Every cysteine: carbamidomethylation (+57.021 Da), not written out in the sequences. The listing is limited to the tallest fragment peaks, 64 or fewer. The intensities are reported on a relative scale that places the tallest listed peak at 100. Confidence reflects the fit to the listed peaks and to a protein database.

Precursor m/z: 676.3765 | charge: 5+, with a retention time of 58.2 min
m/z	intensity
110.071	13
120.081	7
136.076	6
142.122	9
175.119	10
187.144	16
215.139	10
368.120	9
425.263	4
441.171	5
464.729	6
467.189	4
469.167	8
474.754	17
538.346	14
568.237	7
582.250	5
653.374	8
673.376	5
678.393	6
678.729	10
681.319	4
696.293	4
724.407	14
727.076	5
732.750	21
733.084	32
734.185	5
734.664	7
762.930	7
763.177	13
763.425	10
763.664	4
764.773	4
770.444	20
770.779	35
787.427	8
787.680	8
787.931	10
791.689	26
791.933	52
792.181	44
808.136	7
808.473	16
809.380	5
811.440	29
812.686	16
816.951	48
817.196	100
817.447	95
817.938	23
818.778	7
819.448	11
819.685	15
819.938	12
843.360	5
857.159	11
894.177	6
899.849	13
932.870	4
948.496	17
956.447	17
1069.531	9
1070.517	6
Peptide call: LTDDHVQFLIYQILRGLKYIHSADIIHR
Estimated probability: 0.99
Mods: none
Elemental formula: C156H245N43O41
Monoisotopic mass: 3376.8408 Da
Precursor mass error: +1.6 ppm
Intensity explained: 41%
Source protein: Mitogen-activated protein kinase 14 (MAPK14, Q16539)
Protein's organism: Homo sapiens
Fragment ions: immonium H = 110.071, immonium F = 120.081, immonium Y = 136.076, y1 = 175.119, a2 = 187.144, b2 = 215.139, internal DDH = 368.120, y3 = 425.263, internal DDHV = 467.189, internal TDDH = 469.167, y8(2+) = 474.754, y4 = 538.346, b5 = 582.250, y5 = 653.374, y17(3+) = 678.393, y17(3+) M+1 = 678.729, b6 = 681.319, y6 = 724.407, y18(3+) = 732.750, y18(3+) M+1 = 733.084, y19(3+) = 770.444, y19(3+) M+1 = 770.779, y20(3+) = 808.136, y20(3+) M+1 = 808.473, b7 = 809.380, y7 = 811.440, y21(3+) = 857.159, y22(3+) = 899.849, y23(3+) = 932.870, y8 = 948.496, b8 = 956.447, b9 = 1069.531

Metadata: Species: Homo sapiens. The enzyme used for digestion was trypsin. Method used for fragmentation: HCD.